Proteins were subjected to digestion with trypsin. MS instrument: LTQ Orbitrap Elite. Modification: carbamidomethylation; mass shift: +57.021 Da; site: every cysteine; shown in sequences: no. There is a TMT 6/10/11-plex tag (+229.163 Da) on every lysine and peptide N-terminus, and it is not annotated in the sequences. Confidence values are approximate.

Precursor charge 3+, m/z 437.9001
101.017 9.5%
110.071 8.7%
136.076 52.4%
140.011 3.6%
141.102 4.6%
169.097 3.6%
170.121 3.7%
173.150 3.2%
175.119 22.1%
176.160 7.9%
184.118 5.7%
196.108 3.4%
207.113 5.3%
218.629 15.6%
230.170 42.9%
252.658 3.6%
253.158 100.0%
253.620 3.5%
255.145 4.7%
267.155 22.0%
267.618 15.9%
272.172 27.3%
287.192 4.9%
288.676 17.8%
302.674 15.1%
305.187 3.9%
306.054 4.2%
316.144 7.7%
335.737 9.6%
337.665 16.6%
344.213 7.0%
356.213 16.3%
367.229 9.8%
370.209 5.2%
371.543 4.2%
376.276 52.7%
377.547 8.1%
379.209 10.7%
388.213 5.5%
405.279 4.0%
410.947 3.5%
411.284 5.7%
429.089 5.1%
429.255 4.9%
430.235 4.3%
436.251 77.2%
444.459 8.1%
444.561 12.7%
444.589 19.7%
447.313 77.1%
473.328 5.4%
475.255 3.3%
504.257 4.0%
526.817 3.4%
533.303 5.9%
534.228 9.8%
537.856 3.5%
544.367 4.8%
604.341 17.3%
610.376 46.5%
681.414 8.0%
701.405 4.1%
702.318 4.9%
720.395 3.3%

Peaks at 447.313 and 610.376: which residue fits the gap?
The gap amounts to 163.063; the matching residue is tyrosine (Y) at residue mass 163.063.

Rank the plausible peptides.
HS(ph)PAYAK (0.99)

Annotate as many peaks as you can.
| m/z | ion |
|---|---|
| 376.276 | y1 |
| 447.313 | y2 |
| 610.376 | y3 |
| 681.414 | y4 |
| 367.229 | b1 |
| 184.118 | b1++ |
| 534.228 | b2 |
| 267.618 | b2++ |
| 316.144 | b3++ |
| 702.318 | b4 |
| 436.251 | b2-H3PO4 |
| 218.629 | b2-H3PO4++ |
| 533.303 | b3-H3PO4 |
| 267.155 | b3-H3PO4++ |
| 604.341 | b4-H3PO4 |
| 302.674 | b4-H3PO4++ |
| 141.102 | internal PA-CO |
| 169.097 | internal PA |
| 110.071 | immonium H |
| 136.076 | immonium Y |
| 230.170 | intact tag |

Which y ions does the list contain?
y1, y2, y3 and y4.

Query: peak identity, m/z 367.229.
m/z 367.229 is labelled b1, which refers to the first residue (H), charge 1+.

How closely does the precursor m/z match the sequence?
The m/z should be 437.9003 in theory, so the error is -0.4 ppm.

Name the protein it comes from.
IKAROS family zinc finger 4 (Ikzf4, A0ABK0L2M1), residues 469 to 475; the same sequence is also encoded elsewhere (other genes: 1).